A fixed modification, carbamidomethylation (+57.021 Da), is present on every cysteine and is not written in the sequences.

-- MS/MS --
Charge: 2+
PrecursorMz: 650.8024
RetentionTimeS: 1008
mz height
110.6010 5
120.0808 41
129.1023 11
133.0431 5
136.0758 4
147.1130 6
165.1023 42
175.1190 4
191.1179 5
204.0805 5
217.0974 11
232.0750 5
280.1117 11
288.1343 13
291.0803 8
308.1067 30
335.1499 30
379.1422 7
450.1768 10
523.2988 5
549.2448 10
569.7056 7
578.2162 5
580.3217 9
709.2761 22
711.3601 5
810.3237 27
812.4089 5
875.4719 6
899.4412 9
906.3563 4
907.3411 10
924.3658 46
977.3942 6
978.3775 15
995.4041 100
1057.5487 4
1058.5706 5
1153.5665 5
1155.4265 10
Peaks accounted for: 175.1190 is y1 +R | 523.2988 is y5 | 580.3217 is y6 +G | 711.3601 is y7 +M | 812.4089 is y8 +T | 899.4412 is y9 +S
Possible peptides:
* GADGTSTMGPPGPR [fairly confident]
Mods: none; Monoisotopic mass: 1299.5877 Da; Precursor mass error: +1.9 ppm; Matched intensity: 6%; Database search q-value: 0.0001; Protein match: Collagen alpha-1(XV) chain (Col15a1, O35206); Residues: 764-777; Taxon: Mus musculus; Residues the ladder does not order: G1-T5, P10-P13
Another precursor seems to contribute: FCANTCVDCR, charge 2, m/z 651.76; its peaks: 308.1067 is b2 | 335.1499 is y2 | 379.1422 is b3 | 450.1768 is y3 | 549.2448 is y4 | 709.2761 is y5 | 810.3237 is y6 | 924.3658 is y7 | 995.4041 is y8

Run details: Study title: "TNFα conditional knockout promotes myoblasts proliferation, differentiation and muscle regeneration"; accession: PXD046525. The biological source of the sample is Mus musculus. Recorded for this sample: material: primary myoblasts; genotype: floxed control (Tnf flox); time: 2 days differentiation; extract: cytoplasmic protein fraction. Proteins were cut into peptides with trypsin. Spectra were acquired by HCD fragmentation; the instrument was Orbitrap Exploris 480.